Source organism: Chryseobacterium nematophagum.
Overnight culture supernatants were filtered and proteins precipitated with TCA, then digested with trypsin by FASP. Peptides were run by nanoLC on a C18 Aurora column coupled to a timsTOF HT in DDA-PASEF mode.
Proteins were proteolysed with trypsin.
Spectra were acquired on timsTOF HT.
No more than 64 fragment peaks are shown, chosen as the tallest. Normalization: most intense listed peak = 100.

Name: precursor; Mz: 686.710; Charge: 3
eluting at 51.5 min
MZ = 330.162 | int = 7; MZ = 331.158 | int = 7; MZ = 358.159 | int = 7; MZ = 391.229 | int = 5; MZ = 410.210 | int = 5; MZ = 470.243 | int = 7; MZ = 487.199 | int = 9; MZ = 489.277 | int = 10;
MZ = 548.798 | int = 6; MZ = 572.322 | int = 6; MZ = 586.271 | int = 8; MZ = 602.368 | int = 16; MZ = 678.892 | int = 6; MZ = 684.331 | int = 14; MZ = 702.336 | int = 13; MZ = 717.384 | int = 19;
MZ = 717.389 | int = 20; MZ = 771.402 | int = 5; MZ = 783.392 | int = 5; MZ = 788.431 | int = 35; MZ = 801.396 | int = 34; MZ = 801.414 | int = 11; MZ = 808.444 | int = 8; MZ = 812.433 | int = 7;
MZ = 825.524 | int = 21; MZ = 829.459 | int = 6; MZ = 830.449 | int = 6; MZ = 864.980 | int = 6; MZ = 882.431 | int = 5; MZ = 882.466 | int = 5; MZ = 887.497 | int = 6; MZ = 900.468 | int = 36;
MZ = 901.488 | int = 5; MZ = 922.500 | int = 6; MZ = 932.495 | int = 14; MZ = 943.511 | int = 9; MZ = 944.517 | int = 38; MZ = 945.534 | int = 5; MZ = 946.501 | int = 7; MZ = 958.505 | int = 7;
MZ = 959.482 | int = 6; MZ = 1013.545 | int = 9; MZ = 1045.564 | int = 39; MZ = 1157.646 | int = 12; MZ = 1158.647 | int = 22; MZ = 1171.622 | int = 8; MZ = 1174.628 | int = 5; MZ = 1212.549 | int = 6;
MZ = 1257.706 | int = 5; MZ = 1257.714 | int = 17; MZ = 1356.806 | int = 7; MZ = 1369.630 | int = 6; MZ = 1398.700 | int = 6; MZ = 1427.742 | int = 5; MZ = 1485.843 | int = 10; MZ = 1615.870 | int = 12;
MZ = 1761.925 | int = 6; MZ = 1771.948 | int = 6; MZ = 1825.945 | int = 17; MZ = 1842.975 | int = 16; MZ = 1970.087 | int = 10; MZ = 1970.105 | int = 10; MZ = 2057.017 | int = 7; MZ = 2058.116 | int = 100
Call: SKDIEQ(deam)VVITGVADIAKDR
P(correct): 98%
Modifications: deamidation on Q6
Intensity explained: 64%
Precursor neutral mass: 2057.108 Da
Order taken from the database: S1-K2, I4-E5, A16-R19
Fragment annotation: {"2058.12": "p", "1045.56": "y10", "944.52": "y9", "900.47": "b8", "788.43": "y7", "801.40": "b7", "1158.65": "y11", "717.39": "y6", "1257.71": "y12", "1825.95": "y17-NH3", "1842.98": "y17", "602.37": "y5", "684.33": "b6-H2O", "702.34": "b6", "489.28": "y4", "1485.84": "y14", "1013.55": "b9", "1171.62": "b11", "358.16": "internal DIE", "812.43": "b16-NH3 2+", "331.16": "b3", "1356.81": "y13", "678.89": "y13 2+", "887.50": "y8", "548.80": "b10-H2O 2+", "771.40": "y7-NH3", "783.39": "b7-H2O", "882.47": "b8-H2O"}